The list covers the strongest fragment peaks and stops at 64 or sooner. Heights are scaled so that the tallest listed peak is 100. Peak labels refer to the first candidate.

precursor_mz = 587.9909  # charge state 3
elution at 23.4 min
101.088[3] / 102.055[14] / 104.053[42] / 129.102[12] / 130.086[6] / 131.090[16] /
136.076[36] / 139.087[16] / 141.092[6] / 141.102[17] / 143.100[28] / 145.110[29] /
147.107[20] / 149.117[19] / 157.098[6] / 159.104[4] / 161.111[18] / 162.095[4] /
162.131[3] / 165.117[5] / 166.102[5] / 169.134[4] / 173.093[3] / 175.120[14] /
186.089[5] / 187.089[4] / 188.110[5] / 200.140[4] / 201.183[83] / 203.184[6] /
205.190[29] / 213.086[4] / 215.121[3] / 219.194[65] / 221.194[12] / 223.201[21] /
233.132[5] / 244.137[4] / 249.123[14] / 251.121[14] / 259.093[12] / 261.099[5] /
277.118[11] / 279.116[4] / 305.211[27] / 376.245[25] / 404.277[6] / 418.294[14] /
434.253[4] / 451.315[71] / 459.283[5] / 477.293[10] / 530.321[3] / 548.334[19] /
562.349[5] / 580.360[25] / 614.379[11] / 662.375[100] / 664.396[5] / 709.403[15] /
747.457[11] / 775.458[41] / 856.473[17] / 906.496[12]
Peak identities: {"y1": 451.315, "y2": 580.360, "y3": 709.403, "y4": 856.473, "b1": 376.245, "b2": 477.293, "b3": 548.334, "b4": 662.375, "b5": 775.458, "b6": 906.496, "y2-H2O": 562.349, "b2-H2O": 459.283, "b3-H2O": 530.321, "immonium E": 102.055, "immonium M": 104.053, "intact tag": 305.211}
Possible peptides:
1. [iTRAQ8plex]-ATANIMFEEK[iTRAQ8plex], 99%
Modifications: an iTRAQ 8-plex tag on the N-terminus and an iTRAQ 8-plex tag on K10
Elemental formula: C64[13C]14H128N18[15N]2O23S
Intensity explained: 41%
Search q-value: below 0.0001
Order not shown by the fragments: none

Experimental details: The sample was obtained from Acanthochromis polyacanthus. Conditions of this sample: material: whole brain; time: juvenile, 5 weeks old; extract: protein, tryptic peptides, SCX fractionated; mixed channels: control and elevated CO2 (short-term, long-term, inter-generational) for sensitive and tolerant parental phenotypes. The peptides come from proteins digested with trypsin. The instrument used was Q Exactive HF.